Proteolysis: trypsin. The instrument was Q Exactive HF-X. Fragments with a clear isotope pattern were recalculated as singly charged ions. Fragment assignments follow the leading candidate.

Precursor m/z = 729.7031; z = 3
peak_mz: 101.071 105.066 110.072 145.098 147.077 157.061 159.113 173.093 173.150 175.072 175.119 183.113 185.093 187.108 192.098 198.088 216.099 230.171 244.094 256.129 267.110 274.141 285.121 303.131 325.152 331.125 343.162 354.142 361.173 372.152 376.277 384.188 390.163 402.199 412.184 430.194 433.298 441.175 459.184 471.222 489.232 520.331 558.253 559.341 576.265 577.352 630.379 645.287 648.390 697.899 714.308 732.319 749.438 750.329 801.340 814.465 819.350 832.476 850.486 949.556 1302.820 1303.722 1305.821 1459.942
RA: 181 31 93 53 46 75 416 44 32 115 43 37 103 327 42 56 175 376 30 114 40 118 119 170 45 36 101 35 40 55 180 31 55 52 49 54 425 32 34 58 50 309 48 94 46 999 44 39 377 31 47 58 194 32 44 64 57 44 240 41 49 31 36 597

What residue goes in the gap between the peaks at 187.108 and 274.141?
gap=87.033; residue=serine (S); residue mass=87.032

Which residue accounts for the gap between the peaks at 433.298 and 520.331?
For a gap of 87.033, the match is serine (S), with residue mass 87.032.

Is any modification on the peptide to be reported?
Yes, it is modified: a TMT 6/10/11-plex tag on K21.

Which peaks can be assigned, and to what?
{"577.352": "y4", "433.298": "y2", "159.113": "a2", "648.390": "y5", "230.171": "cleaved tag", "187.108": "b2", "520.331": "y3", "850.486": "y7", "749.438": "y6", "101.071": "imm Q", "376.277": "y1", "216.099": "internal SQ", "303.131": "internal SSQ", "285.121": "internal SSQ-H2O", "274.141": "b3", "175.072": "internal SS", "256.129": "b3-H2O", "343.162": "b4-H2O", "559.341": "y4-H2O", "157.061": "internal SS-H2O", "471.222": "b5-H2O", "732.319": "b8-H2O", "819.350": "b9-H2O", "198.088": "internal SQ-H2O", "390.163": "internal SSQS", "145.098": "internal TA-CO", "402.199": "internal VSSQ", "489.232": "b5", "558.253": "b6-H2O", "147.077": "internal SS-CO", "576.265": "b6", "173.093": "internal TA", "832.476": "y7-H2O", "630.379": "y5-H2O", "949.556": "y8", "361.173": "b4", "645.287": "b7-H2O", "750.329": "b8"}

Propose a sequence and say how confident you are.
SVSSQSSSSVSSQVTTAGSGK[TMT6plex]
Estimated probability: 99%

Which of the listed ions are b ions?
b2, b3, b4, b5, b6 and b8.